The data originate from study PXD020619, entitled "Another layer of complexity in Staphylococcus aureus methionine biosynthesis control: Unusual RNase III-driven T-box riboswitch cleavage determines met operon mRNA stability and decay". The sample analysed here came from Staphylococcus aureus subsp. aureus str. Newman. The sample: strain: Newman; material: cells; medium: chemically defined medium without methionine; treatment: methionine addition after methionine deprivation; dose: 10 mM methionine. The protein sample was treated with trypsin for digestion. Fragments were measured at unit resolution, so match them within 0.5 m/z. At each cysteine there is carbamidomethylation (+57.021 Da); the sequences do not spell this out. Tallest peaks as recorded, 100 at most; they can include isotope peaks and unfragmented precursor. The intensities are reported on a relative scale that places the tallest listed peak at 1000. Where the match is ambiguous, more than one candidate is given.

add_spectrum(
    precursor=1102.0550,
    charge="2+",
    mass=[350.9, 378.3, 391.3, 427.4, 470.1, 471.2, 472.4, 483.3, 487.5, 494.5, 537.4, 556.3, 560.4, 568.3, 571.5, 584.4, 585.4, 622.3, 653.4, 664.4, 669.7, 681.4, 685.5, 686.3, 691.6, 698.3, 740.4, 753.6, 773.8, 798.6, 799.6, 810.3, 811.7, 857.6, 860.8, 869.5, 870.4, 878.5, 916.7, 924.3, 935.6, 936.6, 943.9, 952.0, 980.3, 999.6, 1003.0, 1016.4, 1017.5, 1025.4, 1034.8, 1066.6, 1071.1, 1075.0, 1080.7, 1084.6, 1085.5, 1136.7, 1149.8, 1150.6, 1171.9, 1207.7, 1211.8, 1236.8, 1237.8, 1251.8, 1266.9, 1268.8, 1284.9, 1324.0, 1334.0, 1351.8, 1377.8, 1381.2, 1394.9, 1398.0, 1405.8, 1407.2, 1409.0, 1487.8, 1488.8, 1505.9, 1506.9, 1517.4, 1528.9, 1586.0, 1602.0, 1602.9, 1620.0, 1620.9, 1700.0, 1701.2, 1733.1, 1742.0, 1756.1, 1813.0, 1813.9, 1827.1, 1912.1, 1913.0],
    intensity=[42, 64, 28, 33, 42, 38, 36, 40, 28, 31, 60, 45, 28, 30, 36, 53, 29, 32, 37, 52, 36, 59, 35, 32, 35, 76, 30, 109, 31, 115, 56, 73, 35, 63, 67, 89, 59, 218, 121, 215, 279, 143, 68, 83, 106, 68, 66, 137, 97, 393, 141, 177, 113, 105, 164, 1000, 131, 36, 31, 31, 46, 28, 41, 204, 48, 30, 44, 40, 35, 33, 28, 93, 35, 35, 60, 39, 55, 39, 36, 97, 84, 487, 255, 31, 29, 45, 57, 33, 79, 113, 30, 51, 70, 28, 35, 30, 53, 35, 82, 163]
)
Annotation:
y3 391.3
y4-NH3 487.5
b5 584.4
b6-NH3 681.4
b6 698.3
y13²⁺ 753.6
y6 798.6
y6 13C 799.6
y16²⁺ 924.3
y7 935.6
y7 13C 936.6
b18²⁺ 1025.4
b11-NH3 1136.7
y9 1149.8
y10 1236.8
y10 13C 1237.8
b12 1268.8
y11 1351.8
b13 1405.8
y13-H2O 1487.8
y13 1505.9
y13 13C 1506.9
y14-H2O 1602.0
y14 1620.0
y15 1733.1
b16 1813.0
b17 1912.1
Possible sequences:
#1 NIENLNPGDSVDHFFLVHK(+8.01) (confidence 99%)
Modifications: a heavy SILAC label on K19; Precursor mass error: +0.2 ppm; Explained intensity: 38%; Cleavages seen: 12 of 18; Protein: Cmp binding factor 1 (NWMN_1734, A0A0H3KHB0); Measured neutral mass: 2202.095 Da; Order not shown by the fragments: N1-E3, P7-G8, V11-D12, F14-L16